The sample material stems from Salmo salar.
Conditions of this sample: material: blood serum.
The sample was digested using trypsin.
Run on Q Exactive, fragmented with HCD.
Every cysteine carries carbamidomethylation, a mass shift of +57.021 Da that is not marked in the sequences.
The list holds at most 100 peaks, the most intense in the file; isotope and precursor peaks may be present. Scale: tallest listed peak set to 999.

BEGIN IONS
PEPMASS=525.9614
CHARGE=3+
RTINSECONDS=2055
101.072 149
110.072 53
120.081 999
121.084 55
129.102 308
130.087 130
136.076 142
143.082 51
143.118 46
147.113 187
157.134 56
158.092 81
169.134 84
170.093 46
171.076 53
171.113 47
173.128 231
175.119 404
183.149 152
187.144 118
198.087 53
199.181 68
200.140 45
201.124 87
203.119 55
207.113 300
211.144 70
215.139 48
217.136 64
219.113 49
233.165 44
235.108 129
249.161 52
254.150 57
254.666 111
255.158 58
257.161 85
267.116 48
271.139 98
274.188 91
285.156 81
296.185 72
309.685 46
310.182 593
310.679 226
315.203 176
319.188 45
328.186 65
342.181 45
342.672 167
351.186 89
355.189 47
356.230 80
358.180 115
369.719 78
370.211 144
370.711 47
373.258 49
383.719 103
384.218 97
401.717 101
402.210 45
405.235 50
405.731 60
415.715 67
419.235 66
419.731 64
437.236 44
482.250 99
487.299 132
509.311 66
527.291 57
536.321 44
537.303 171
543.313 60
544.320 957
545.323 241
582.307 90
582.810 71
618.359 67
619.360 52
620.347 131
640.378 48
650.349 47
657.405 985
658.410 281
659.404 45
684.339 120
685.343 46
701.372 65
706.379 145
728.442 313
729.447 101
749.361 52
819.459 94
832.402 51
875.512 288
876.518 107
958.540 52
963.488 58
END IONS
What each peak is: a1 101.072, F immonium 120.081, F immonium+i 121.084, LG-CO internal 143.118, y1-NH3 158.092, LG internal 171.113, y1 175.119, PI-CO internal 183.149, b2-H2O 198.087, PI internal 211.144, FA internal 219.113, y2-NH3 257.161, GNV internal 271.139, y2 274.188, LGN internal 285.156, b6-H2O²⁺ 342.181, b6-NH3²⁺ 342.672, b6²⁺ 351.186, y3-NH3 356.230, PIM[Oxidation] internal 358.180, GNVV internal 370.211, y3 373.258, b7-H2O²⁺ 415.715, y4 487.299, b5-H2O 536.321, b5-NH3 537.303, y5 544.320, y5+i 545.323, y6-NH3 640.378, y6 657.405, y6+i 658.410, b6-NH3 684.339, b6-NH3+i 685.343, b6 701.372, y7 728.442, y7+i 729.447, y8 875.512, y8+i 876.518
Possible peptides:
  QSKPIM[Oxidation]FALGNVVR | high
Formula: C70H118N20O19S
Mass error: +1.3 ppm
Intensity explained: 55%
Cleavages seen: 8 of 13
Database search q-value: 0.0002
Residues the ladder does not order: Q1-M6